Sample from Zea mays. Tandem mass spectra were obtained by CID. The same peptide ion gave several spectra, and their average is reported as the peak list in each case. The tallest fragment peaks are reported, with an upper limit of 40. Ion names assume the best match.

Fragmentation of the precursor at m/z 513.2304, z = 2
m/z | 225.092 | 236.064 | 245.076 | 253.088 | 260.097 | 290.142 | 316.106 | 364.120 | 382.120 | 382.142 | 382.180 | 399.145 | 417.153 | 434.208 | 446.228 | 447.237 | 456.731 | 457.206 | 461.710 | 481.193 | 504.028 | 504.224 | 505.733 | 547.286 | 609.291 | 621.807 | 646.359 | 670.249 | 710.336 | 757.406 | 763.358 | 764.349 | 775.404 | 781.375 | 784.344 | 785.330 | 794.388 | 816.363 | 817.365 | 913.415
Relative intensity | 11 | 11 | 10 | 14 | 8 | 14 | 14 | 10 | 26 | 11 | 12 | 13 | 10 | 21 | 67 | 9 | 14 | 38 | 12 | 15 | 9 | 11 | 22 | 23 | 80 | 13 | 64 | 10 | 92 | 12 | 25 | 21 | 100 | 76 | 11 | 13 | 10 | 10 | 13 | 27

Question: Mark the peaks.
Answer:
245.08: b2
290.14: y2
316.11: b3
382.18: y7-H2O++
399.15: b4-H2O
417.15: b4
446.23: y4
447.24: y4 isotope
504.22: precursor-H2O++
609.29: y5
710.34: y6
763.36: y7-H2O
764.35: y7-NH3
781.38: y7

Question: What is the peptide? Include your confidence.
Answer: DEATYGVDR (almost certain, 99%)

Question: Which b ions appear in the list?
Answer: b2, b3 and b4.

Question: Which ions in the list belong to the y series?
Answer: y2, y4, y5, y6 and y7.